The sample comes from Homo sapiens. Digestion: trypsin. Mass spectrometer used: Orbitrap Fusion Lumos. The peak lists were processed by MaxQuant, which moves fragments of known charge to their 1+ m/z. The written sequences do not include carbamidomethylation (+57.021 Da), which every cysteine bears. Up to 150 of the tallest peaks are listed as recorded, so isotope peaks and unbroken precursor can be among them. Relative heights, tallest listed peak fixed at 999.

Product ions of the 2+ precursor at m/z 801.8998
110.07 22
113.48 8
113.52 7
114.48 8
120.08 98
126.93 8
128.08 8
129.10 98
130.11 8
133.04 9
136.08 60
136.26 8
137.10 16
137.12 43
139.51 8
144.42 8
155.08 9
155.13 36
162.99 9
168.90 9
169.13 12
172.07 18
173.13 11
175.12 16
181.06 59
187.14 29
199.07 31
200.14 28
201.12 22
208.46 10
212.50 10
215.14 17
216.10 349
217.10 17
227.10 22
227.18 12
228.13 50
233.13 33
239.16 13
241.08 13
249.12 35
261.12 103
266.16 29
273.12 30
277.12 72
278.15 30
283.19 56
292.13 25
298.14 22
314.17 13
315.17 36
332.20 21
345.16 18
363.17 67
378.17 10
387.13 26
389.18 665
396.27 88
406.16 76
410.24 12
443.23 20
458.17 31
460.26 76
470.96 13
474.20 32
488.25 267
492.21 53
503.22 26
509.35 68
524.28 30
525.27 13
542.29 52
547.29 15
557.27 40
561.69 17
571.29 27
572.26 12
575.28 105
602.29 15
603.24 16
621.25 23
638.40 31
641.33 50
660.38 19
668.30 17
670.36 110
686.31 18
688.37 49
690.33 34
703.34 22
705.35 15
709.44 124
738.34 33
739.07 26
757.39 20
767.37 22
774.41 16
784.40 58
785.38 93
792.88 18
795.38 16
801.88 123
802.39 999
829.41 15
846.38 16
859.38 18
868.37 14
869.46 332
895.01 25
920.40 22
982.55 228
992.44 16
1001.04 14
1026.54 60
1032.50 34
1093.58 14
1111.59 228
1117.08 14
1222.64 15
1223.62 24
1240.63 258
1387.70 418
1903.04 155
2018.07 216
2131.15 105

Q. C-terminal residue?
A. It is lysine (K).

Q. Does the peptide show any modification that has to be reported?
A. Yes, it bears a heavy SILAC label on K13.

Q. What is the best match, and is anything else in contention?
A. SQFEELCAELLQK[+8.0142], 0.99

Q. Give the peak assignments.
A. [(155.13, "y1"), (283.19, "y2"), (396.27, "y3"), (509.35, "y4"), (638.40, "y5"), (709.44, "y6"), (869.46, "y7"), (982.55, "y8"), (1111.59, "y9"), (1240.63, "y10"), (1387.70, "y11"), (216.10, "b2"), (363.17, "b3"), (492.21, "b4"), (621.25, "b5"), (137.12, "y1-H2O"), (266.16, "y2-NH3"), (1093.58, "y9-H2O"), (199.07, "b2-NH3"), (345.16, "b3-H2O"), (474.20, "b4-H2O"), (603.24, "b5-H2O"), (227.18, "internal LL"), (249.12, "internal FE-CO"), (277.12, "internal FE"), (314.17, "internal AEL"), (406.16, "internal FEE"), (120.08, "imm. F"), (133.04, "imm. C(cam)"), (217.10, "b2 iso1")]

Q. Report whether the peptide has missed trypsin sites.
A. Zero.

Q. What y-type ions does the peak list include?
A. y1, y2, y3, y4, y5, y6, y7, y8, y9, y10 and y11.

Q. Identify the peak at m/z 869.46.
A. Identity of m/z 869.46: y7 - the last 7 residues (CAELLQK), charge 1+.